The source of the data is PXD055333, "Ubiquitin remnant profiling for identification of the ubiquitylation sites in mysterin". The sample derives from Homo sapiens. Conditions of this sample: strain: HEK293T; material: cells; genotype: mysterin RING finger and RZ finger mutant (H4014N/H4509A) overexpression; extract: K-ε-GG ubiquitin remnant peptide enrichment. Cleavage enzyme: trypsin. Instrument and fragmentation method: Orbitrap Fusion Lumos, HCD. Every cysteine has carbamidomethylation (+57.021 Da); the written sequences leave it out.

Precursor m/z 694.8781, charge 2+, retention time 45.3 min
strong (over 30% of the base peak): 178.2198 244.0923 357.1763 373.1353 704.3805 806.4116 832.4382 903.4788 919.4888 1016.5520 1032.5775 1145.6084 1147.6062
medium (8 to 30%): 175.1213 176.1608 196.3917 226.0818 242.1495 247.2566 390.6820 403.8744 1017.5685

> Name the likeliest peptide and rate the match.
- LQDILTNSK[GG]SR (99%)

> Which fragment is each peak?
- 175.1213: y1
- 242.1495: b2
- 357.1763: b3
- 806.4116: y6
- 919.4888: y7
- 1032.5775: y8
- 1147.6062: y9

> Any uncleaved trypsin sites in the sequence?
No.

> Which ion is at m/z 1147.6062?
m/z: 1147.6062 | Ion: y9 | Description: the last 9 residues (DILTNSKSR), charge 1+